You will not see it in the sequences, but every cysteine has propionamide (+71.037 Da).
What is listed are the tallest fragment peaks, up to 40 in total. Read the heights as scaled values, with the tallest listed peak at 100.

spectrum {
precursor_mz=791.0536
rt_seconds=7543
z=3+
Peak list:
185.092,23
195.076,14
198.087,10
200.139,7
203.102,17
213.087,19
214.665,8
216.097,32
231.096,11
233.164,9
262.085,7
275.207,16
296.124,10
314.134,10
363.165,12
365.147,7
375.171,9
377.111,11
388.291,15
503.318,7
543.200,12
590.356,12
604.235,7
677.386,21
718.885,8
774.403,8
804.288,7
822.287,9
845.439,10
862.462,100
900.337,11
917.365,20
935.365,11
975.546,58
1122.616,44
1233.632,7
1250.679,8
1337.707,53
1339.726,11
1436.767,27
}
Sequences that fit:
1. ETTNDM[+15.9949]NIVSQFLANSSDLKK: 0.99
Mods: oxidation on M6; Molecular formula: C99H163N27O38S; Monoisotopic mass: 2370.1373 Da; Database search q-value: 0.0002; Measured neutral mass: 2370.139 Da
Peak annotations:
m/z 198.087: internal TN-18
m/z 203.102: a(2)
m/z 213.087: b(2)-18
m/z 216.097: internal TN
m/z 231.096: b(2)
m/z 262.085: internal M[+15.9949]N
m/z 275.207: y(2)
m/z 314.134: b(3)-18
m/z 363.165: internal SQF
m/z 375.171: internal M[+15.9949]NI
m/z 377.111: internal NDM[+15.9949]
m/z 388.291: y(3)
m/z 503.318: y(4)
m/z 543.200: b(5)-18
m/z 590.356: y(5)
m/z 677.386: y(6)
m/z 718.885: y(13)(2+)
m/z 774.403: y(7)-17
m/z 804.288: b(7)-18
m/z 822.287: b(7)
m/z 845.439: y(8)-17
m/z 862.462: y(8)
m/z 917.365: b(8)-18
m/z 935.365: b(8)
m/z 975.546: y(9)
m/z 1122.616: y(10)
m/z 1233.632: y(11)-17
m/z 1250.679: y(11)
m/z 1337.707: y(12)
m/z 1436.767: y(13)

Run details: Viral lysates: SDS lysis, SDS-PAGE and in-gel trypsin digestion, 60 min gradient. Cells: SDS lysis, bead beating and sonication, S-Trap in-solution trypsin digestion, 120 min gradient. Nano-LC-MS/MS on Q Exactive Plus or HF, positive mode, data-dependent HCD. Digested with trypsin. Fragmentation was carried out by HCD.